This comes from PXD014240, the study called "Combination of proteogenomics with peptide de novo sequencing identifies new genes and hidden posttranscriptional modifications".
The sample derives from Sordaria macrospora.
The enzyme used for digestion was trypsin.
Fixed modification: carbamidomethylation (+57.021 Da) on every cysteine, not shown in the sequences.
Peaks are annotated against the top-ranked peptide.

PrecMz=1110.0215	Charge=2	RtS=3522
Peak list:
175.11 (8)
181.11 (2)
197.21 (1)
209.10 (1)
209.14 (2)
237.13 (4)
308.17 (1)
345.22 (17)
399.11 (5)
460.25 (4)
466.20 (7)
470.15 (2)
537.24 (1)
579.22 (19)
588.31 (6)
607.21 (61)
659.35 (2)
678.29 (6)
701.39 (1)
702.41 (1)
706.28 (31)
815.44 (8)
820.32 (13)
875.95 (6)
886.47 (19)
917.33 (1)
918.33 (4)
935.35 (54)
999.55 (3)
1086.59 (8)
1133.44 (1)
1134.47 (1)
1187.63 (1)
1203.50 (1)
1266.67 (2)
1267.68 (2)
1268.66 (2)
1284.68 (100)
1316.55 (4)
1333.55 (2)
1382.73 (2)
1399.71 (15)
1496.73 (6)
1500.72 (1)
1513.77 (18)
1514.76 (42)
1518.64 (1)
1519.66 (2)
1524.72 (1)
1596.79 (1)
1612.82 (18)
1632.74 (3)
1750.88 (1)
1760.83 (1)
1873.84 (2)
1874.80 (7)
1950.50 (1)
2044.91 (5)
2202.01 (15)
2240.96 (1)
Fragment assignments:
- 181.11: int. AH-28
- 209.10: int. AH
- 209.14: int. HV-28
- 237.13: int. HV
- 308.17: int. AHV
- 345.22: y3
- 399.11: b4
- 460.25: y4
- 466.20: int. HVND
- 470.15: b5
- 579.22: a6
- 588.31: y5
- 607.21: b6
- 701.39: y6
- 706.28: b7
- 815.44: y7
- 820.32: b8
- 886.47: y8
- 917.33: b9-18
- 918.33: b9-17
- 935.35: b9
- 999.55: y9
- 1086.59: y10
- 1133.44: b11
- 1187.63: y11
- 1266.67: y12-18
- 1267.68: y12-17
- 1284.68: y12
- 1316.55: b13-17
- 1333.55: b13
- 1399.71: y13
- 1496.73: y14-17
- 1513.77: y14
- 1518.64: b15
- 1519.66: b15 M+1
- 1612.82: y15
- 1874.80: b18
- 2044.91: b20
Call: DN[Ammonia-loss]GEAHVNDPTSIANIQDAVR - 70% / another sequence or form - 30%